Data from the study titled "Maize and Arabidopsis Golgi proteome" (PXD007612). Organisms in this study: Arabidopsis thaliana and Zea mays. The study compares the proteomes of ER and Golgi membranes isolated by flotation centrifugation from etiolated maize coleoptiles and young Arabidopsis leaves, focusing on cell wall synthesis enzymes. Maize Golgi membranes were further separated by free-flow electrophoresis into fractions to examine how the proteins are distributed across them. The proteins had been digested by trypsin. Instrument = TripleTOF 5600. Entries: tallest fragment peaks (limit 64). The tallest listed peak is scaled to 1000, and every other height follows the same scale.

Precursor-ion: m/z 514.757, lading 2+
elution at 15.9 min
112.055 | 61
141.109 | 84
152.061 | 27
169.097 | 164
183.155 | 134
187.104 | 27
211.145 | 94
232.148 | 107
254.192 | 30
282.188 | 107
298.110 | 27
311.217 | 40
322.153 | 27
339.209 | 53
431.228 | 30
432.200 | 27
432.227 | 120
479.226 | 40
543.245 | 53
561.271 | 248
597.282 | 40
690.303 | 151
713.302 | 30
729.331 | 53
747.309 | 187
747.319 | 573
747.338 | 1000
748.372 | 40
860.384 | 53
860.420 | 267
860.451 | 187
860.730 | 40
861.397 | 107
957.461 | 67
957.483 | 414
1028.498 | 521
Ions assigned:
b(2): 169.097
y(2): 232.148
a(3): 254.192
b(3): 282.188
b(4): 339.209
y(4): 432.227
y(9)++: 479.226
y(5)-H2O: 543.245
y(5): 561.271
b(6): 597.282
y(6): 690.303
y(7)-H2O: 729.331
y(7): 747.319
y(8): 860.420
y(9): 957.461
prec: 1028.498
Shortlist:
- APIGEEAEGR, probability 99%
Calculated monoisotopic mass: 1027.4934 Da
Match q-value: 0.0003
Order not shown by the fragments: A7-E8, G9-R10